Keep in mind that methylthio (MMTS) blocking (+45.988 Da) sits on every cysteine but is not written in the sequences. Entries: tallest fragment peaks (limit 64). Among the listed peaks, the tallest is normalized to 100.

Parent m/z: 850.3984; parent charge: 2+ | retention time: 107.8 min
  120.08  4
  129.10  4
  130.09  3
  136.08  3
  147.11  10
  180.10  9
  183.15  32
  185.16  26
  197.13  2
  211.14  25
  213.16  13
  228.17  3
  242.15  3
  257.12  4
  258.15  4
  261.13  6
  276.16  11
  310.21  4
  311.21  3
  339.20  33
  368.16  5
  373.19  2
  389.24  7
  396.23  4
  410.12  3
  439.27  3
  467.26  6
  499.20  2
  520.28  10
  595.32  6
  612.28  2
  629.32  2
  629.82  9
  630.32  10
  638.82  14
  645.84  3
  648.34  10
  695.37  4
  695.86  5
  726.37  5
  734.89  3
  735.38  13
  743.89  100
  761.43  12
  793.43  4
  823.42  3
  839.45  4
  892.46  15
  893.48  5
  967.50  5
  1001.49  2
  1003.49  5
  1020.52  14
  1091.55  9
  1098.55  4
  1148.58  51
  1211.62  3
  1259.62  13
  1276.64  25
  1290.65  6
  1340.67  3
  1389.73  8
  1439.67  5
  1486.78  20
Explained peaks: 147.11 y1; 261.13 b2; 1290.65 y11; 1439.67 y12; 129.10 y1-H2O; 645.84 y11^2; 130.09 y1-NH3; 136.08 imm Y; 410.12 b3; 823.42 y7; 197.13 b2-CH4SO
Peptide candidates:
- LM[+15.9949]CPQEIVDYIADK	90%
Modifications: oxidation on M2 | Calculated monoisotopic mass: 1698.7667 Da | Share of listed intensity explained: 7% | Bond coverage: 4 of 13 | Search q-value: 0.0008 | Protein: Acyl carrier protein (Ndufab1, A6I8V9) | Species: Rattus norvegicus | Precursor neutral mass: 1698.782 Da
Probably co-isolated: IVPLQGAQMLQMLEK/2 at m/z 849.97, with 213.16 b2; 276.16 y2; 310.21 b3; 389.24 y3; 520.28 y4; 648.34 y5; 761.43 y6; 892.46 y7; 1020.52 y8; 1091.55 y9; 1148.58 y10; 1276.64 y11; 1389.73 y12; 1486.78 y13

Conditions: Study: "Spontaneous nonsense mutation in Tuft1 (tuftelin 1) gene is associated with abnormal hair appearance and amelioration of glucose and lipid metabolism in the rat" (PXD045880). This one is from Rattus norvegicus. Sample conditions: strain: BXH6 recombinant inbred; material: liver; genotype: Tuft1 nonsense mutant. The proteins underwent trypsin digestion. The fragmentation method was HCD, and the measurements were made on Orbitrap Exploris 480.